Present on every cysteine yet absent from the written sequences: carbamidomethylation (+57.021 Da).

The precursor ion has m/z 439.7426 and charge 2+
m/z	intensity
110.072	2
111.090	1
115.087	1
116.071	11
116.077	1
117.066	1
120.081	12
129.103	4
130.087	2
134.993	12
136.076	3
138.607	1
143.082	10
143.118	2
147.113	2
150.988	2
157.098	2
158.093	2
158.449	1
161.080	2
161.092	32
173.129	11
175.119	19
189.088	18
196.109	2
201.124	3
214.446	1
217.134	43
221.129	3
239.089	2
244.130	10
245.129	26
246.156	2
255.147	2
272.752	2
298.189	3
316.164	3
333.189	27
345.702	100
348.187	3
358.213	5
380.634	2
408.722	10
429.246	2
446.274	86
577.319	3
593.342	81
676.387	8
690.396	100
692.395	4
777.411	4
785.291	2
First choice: TSPFLSAR, probability 99%
Mods: none | Taxon: Homo sapiens | Precursor neutral mass: 877.471 Da | Residues whose order the peaks leave open: T1-S2
Annotation: y1 175.119 | y2 246.156 | y3 333.189 | y4 446.274 | y5 593.342 | y6 690.396 | y6++ 345.702 | b2 189.088 | y1-NH3 158.093 | y3-NH3 316.164 | y4-NH3 429.246 | a2 161.092 | internal LS-CO 173.129 | internal LS 201.124 | internal PF-CO 217.134 | internal PF 245.129 | internal PFL 358.213 | imm F 120.081

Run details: Organism: Homo sapiens. Peptide fragmentation: HCD.